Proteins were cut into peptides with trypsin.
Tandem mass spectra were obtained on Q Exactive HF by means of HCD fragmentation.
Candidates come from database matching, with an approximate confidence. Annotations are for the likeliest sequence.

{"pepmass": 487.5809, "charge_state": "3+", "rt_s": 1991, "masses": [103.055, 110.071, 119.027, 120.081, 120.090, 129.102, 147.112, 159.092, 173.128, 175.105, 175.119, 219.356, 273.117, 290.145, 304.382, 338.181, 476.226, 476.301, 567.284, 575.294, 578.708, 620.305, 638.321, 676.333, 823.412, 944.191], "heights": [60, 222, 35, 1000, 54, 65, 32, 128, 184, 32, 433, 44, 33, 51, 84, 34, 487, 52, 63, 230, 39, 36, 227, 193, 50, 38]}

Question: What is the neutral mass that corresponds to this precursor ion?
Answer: From (m/z − 1.00728) × 3 we get 1459.721 Da.

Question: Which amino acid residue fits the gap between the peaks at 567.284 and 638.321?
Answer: The peaks are 71.037 apart, matching alanine (A) with residue mass 71.037.

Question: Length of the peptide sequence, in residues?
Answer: It has 13 residues.

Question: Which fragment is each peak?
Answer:
ion	m/z
y1	175.119
y2	290.145
y3	476.226
y4	575.294
y5	676.333
y6	823.412
b3	338.181
b6	567.284
b7	638.321
y2-NH3	273.117
b7-H2O	620.305
a2	173.128
Imm-H	110.071
Imm-F	120.081
Imm-W	159.092

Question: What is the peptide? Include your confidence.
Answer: VTHSAAAFTVWDR (secure)